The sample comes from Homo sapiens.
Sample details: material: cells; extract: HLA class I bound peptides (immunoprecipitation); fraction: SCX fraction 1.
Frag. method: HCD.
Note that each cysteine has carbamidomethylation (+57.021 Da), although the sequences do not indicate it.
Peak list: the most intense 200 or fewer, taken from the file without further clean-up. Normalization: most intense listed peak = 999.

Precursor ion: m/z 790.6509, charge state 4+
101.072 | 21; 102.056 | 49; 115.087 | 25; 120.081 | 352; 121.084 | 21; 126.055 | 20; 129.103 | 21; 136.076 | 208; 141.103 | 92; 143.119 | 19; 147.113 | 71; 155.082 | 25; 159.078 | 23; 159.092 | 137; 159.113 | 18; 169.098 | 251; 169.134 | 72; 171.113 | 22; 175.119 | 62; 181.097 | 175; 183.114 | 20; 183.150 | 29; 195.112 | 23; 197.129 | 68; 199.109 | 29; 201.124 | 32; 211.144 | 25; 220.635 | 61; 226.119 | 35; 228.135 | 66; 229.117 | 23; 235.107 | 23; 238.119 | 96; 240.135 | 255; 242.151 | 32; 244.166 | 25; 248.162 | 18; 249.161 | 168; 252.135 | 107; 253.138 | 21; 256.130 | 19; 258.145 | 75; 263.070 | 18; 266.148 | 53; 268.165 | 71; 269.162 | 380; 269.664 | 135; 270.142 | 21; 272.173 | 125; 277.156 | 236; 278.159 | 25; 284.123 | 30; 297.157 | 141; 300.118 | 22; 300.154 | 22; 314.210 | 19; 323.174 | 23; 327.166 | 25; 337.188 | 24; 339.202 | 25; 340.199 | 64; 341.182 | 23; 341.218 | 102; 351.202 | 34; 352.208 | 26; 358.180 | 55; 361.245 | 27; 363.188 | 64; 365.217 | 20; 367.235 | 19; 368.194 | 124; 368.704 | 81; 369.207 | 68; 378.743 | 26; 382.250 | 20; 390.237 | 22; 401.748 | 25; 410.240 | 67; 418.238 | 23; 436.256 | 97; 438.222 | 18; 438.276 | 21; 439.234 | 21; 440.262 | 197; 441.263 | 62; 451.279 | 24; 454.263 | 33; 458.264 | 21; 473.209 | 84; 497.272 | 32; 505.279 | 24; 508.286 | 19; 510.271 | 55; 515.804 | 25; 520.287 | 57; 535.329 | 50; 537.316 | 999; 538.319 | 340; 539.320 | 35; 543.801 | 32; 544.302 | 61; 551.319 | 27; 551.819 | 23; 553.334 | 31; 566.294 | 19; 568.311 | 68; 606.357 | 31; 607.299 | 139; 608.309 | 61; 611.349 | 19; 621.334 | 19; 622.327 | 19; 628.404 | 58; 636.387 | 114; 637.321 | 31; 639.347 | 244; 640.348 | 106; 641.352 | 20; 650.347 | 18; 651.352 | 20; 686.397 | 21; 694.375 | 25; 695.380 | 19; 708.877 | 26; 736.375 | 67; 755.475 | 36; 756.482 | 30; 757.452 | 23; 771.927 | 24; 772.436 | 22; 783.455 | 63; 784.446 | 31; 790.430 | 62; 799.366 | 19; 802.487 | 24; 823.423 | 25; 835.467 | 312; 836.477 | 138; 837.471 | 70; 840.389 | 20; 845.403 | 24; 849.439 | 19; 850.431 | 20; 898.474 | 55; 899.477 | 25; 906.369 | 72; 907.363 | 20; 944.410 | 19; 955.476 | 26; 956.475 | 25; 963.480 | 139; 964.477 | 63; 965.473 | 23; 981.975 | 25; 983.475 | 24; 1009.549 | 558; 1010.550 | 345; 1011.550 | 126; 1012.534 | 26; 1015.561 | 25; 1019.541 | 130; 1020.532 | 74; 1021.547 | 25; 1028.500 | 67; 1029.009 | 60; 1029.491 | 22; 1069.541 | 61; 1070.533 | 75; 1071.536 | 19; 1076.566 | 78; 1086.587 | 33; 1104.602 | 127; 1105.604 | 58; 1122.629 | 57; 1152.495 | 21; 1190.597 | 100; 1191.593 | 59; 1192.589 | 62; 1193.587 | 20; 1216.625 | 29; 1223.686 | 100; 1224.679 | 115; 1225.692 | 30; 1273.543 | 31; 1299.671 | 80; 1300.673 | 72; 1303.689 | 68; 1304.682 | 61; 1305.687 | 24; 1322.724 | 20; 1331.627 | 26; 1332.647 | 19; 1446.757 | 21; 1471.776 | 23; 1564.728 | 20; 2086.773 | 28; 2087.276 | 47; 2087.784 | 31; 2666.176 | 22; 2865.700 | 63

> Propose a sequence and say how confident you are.
PAAGLSAAPVPTAPAAGAPLM[Oxidation]DFGNDFVPPAPR (0.99)

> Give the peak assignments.
120.081 imm. F, 121.084 imm. F isotope, 141.103 a2, 143.119 int(GL-28), 159.078 int(SA), 169.098 b2, 169.134 int(PV-28), 171.113 int(GL), 175.119 y1, 181.097 int(PT-18), 183.114 int(LS-18), 183.150 int(PL-28), 195.112 int(PP), 197.129 int(PV), 199.109 int(PT), 201.124 int(LS), 211.144 int(PL), 220.635 y4(2+), 226.119 int(GAP), 240.135 b3, 242.151 int(AGL), 258.145 int(GLS), 263.070 int(M[Oxidation]D), 266.148 int(PPA), 268.165 int(APV), 269.162 y5(2+), 269.664 y5(2+) isotope, 272.173 y2, 297.157 b4, 327.166 int(SAAP), 339.202 int(AAPV), 341.182 int(TAPA), 358.180 int(PLM[Oxidation]), 365.217 int(APVP), 368.194 int(PAAGA), 410.240 b5, 440.262 y4, 441.263 y4 isotope, 473.209 int(PLM[Oxidation]D), 497.272 b6, 520.287 y5-17, 537.316 y5, 538.319 y5 isotope, 539.320 y5 2nd isotope, 568.311 b7, 611.349 a8, 621.334 b8-18, 636.387 y6, 639.347 b8, 640.348 b8 isotope, 641.352 b8 2nd isotope, 783.455 y7, 835.467 b10, 836.477 b10 isotope, 898.474 y8, 899.477 y8 isotope, 1012.534 y9, 1015.561 b12-18, 1028.500 y20(2+), 1029.009 y20(2+) isotope, 1069.541 y10, 1086.587 b13-18, 1104.602 b13, 1105.604 b13 isotope, 1216.625 y11, 1331.627 y12

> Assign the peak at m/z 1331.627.
For m/z 1331.627, the assignment is y12: the last 12 residues (DFGNDFVPPAPR), charge 1+.

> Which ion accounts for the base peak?
m/z 537.316 is assigned as y5, that is, the last 5 residues (PPAPR), charge 1+.